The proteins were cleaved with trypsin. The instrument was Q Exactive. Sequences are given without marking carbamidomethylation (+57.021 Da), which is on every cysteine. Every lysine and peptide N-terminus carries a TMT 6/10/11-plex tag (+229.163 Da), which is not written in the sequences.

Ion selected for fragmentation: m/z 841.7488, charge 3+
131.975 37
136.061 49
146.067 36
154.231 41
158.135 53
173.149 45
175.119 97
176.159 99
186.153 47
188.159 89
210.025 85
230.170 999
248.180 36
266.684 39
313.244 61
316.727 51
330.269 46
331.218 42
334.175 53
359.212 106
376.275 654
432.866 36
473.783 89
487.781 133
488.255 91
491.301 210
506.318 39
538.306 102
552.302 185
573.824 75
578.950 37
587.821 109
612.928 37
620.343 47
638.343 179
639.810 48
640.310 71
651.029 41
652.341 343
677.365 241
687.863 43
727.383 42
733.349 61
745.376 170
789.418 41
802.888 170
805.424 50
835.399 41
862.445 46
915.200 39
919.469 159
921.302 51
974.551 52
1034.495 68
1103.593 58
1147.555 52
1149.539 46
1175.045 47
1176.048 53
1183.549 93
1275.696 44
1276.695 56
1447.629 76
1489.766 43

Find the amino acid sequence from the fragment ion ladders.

Since the precursor at m/z 841.7488 has charge 3+, its neutral mass is 2522.225 Da.

y-ion series, C-terminus onward, starting at 19.018 (water plus a proton):
y1 376.275: +357.257 = K(+229.16)
y2 491.301: +115.026 = D
y3 620.343: +129.042 = E
y4 677.365: +57.022 = G
y5 805.424: +128.059 = Q
y6 862.445: +57.021 = G
y7 919.469: +57.024 = G
y8 1034.495: +115.026 = D
How far from the last y ion to MH+? 1488.74 = an unread stretch

The b series is read from the N-terminus and starts from a proton (1.007):
b1 359.212: +358.205 = E with the terminal +229.16
b2 488.255: +129.043 = E
b4 974.551: +486.296 = a mass that would fit E + K(+229.16)
b5 1103.593: +129.042 = E

Joining the ladders at b 1103.593 and y 1034.495: 386.15 = an unread stretch

Sequence with mass gaps: EE(486.296 Da)E(386.15 Da)DGGQGEDK.

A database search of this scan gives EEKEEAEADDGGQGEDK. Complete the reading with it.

K[+229.1629]E weighs 486.300, for the gap of 486.296.
AEAD weighs 386.144, for the gap of 386.15.
Peptide mass: 2522.223 Da (calculated).

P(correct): 0.99
What each peak is: 376.275 = y1 | 491.301 = y2 | 620.343 = y3 | 677.365 = y4 | 805.424 = y5 | 862.445 = y6 | 919.469 = y7 | 1034.495 = y8 | 359.212 = b1 | 488.255 = b2 | 974.551 = b4 | 487.781 = b4++ | 1103.593 = b5 | 552.302 = b5++ | 587.821 = b6++ | 652.341 = b7++ | 687.863 = b8++ | 745.376 = b9++ | 802.888 = b10++ | 331.218 = a1 | 230.170 = tag ion